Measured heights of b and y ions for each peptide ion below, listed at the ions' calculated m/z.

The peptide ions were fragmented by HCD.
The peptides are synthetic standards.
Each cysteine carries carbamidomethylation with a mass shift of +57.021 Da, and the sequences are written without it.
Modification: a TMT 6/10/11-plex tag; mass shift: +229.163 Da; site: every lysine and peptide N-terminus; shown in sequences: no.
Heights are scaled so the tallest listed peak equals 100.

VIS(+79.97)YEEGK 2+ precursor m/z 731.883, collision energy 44
329.239 / 100 b1 | 376.276 / 22 y1 | 433.297 / 42 y2 | 442.323 / 22 b2 | 562.340 / 21 y3
691.382 / 10 y4 | 854.446 / 5 y5

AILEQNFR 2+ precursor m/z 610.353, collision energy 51
175.119 / 44 y1 | 301.207 / 100 b1 | 322.187 / 11 y2 | 414.291 / 87 b2 | 436.230 / 4 y3
527.375 / 41 b3 | 564.289 / 8 y4 | 656.418 / 24 b4 | 693.331 / 3 y5 | 784.477 / 3 b5
806.416 / 2 y6 | 919.500 / 2 y7

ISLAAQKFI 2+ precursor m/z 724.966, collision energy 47
343.254 / 66 b1 | 430.286 / 100 b2 | 543.370 / 63 b3 | 585.884 / 3 b7 2+ | 614.407 / 73 b4
636.428 / 20 y3 | 685.445 / 32 b5 | 764.487 / 10 y4 | 813.503 / 16 b6 | 835.524 / 11 y5
906.561 / 7 y6 | 1106.677 / 3 y8

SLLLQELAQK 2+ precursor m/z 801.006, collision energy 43
317.202 / 83 b1 | 376.276 / 61 y1 | 430.286 / 100 b2 | 504.334 / 31 y2 | 543.370 / 99 b3
575.371 / 34 y3 | 656.454 / 43 b4 | 688.456 / 20 y4 | 784.513 / 26 b5 | 817.498 / 14 y5
913.556 / 31 b6 | 945.557 / 11 y6 | 1026.640 / 10 b7 | 1058.641 / 7 y7 | 1097.677 / 6 b8
1171.725 / 3 y8

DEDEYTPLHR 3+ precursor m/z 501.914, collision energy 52
156.593 / 1 y2 2+ | 175.119 / 49 y1 | 261.661 / 2 y4 2+ | 312.178 / 17 y2 | 345.197 / 31 b1
425.262 / 15 y3 | 474.240 / 24 b2 | 522.315 / 24 y4 | 589.267 / 100 b3 | 623.362 / 2 y5
718.309 / 16 b4

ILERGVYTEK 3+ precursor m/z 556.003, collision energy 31
303.687 / 5 y3 2+ | 343.254 / 24 b1 | 371.245 / 67 b4 2+ | 376.276 / 57 y1 | 385.218 / 17 y4 2+
449.290 / 17 b6 2+ | 456.338 / 12 b2 | 505.318 / 48 y2 | 530.821 / 14 b7 2+ | 541.314 / 100 y7 2+
581.345 / 7 b8 2+ | 585.381 / 29 b3 | 605.835 / 7 y8 2+ | 606.366 / 74 y3 | 645.866 / 33 b9 2+
662.377 / 52 y9 2+ | 769.429 / 64 y4 | 925.519 / 45 y6

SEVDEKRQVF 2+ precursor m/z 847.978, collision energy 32
446.245 / 18 b2 | 453.790 / 14 y5 2+ | 518.311 / 55 y6 2+ | 625.359 / 36 y8 2+ | 651.875 / 27 b7 2+
660.340 / 73 b4 | 715.904 / 45 b8 2+ | 765.438 / 77 b9 2+ | 789.383 / 45 b5 | 906.572 / 59 y5
1035.615 / 100 y6 | 1150.642 / 18 y7 | 1249.710 / 32 y8

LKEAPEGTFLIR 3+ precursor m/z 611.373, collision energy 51
175.119 / 100 y1 | 288.203 / 12 y2 | 343.254 / 36 b1 | 350.760 / 15 b2 2+ | 401.287 / 53 y3
415.281 / 66 b3 2+ | 450.800 / 53 b4 2+ | 499.326 / 6 b5 2+ | 502.282 / 2 y9 2+ | 548.355 / 7 y4
563.847 / 25 b6 2+ | 592.358 / 29 b7 2+ | 642.882 / 5 b8 2+ | 649.403 / 3 y5 | 700.512 / 8 b2
706.425 / 22 y6 | 829.555 / 14 b3 | 835.467 / 6 y7 | 900.592 / 8 b4 | 932.520 / 11 y8
1003.557 / 10 y9 | 1132.600 / 3 y10 | 1183.709 / 2 b7

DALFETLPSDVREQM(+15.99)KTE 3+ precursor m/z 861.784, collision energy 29
345.197 / 23 b1 | 416.234 / 8 b2 | 529.318 / 23 b3 | 633.340 / 100 y8 2+ | 676.387 / 8 b4
782.896 / 8 y11 2+ | 805.429 / 15 b5 | 906.477 / 15 b6 | 1019.561 / 15 b7 | 1318.673 / 23 b10

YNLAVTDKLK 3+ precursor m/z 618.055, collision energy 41
376.276 / 100 y1 | 393.234 / 46 b1 | 423.812 / 75 y3 2+ | 481.326 / 10 y4 2+ | 489.360 / 41 y2
507.276 / 90 b2 | 531.850 / 12 y5 2+ | 581.384 / 14 y6 2+ | 616.903 / 20 y7 2+ | 620.361 / 63 b3
673.445 / 15 y8 2+ | 682.403 / 12 b8 2+ | 691.398 / 77 b4 | 730.466 / 17 y9 2+ | 790.466 / 28 b5
846.618 / 15 y3 | 891.514 / 10 b6 | 961.645 / 8 y4 | 1006.541 / 35 b7 | 1062.692 / 26 y5
1161.761 / 15 y6 | 1232.798 / 10 y7

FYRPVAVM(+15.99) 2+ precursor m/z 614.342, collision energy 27
166.053 / 33 y1 | 265.122 / 17 y2 | 377.239 / 17 b1 | 531.819 / 100 b7 2+